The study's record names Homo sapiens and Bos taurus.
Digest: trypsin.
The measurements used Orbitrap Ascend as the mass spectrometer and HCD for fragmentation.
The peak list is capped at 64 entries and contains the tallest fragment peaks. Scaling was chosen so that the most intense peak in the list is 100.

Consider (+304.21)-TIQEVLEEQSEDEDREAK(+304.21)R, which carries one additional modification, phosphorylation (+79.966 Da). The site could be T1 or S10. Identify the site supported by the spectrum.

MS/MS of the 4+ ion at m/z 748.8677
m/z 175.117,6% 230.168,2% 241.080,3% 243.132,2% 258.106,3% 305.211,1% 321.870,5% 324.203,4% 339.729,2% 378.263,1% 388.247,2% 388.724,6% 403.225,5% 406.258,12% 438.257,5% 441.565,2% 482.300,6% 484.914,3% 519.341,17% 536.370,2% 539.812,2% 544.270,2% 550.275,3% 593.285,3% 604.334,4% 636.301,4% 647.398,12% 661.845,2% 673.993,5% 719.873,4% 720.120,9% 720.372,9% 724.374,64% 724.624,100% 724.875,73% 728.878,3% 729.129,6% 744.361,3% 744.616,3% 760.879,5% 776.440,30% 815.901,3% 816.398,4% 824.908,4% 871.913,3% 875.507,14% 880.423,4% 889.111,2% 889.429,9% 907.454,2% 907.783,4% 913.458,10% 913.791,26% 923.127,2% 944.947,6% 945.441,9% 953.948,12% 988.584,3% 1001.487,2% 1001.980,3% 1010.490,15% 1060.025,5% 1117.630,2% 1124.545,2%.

S10 is the site: (+304.21)-TIQEVLEEQS(+79.97)EDEDREAK(+304.21)R. b2 at 519.341, b4 at 776.440 and b5 at 875.507 can be explained by S10 but not by T1.

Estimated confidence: very high
Fragment matches: 724.624 -> parent-H3PO4++++ iso1 | 724.875 -> parent-H3PO4++++ iso2 | 724.374 -> parent-H3PO4++++ | 776.440 -> b4 | 519.341 -> b2 | 1010.490 -> y14-H3PO4++ | 875.507 -> b5 | 406.258 -> b1 | 953.948 -> y13-H3PO4++ | 647.398 -> b3 | 889.429 -> y12-H3PO4++ | 482.300 -> y5++ | 175.117 -> y1 | 403.225 -> y7+++ | 321.870 -> y5+++ | 760.879 -> y10-H3PO4++ | 1060.025 -> y15-H3PO4++ | 824.908 -> y11-H3PO4++ | 604.334 -> y7++ | 258.106 -> int QE | 744.361 -> parent-H2O++++ | 988.584 -> b6 | 744.616 -> parent-NH3++++ | 1124.545 -> y16-H3PO4++ | 1117.630 -> b7 | 539.812 -> y6++ | 243.132 -> int LE | 441.565 -> y8+++ | 339.729 -> y3++ | 661.845 -> y8++ | 378.263 -> a1 | 305.211 -> intact tag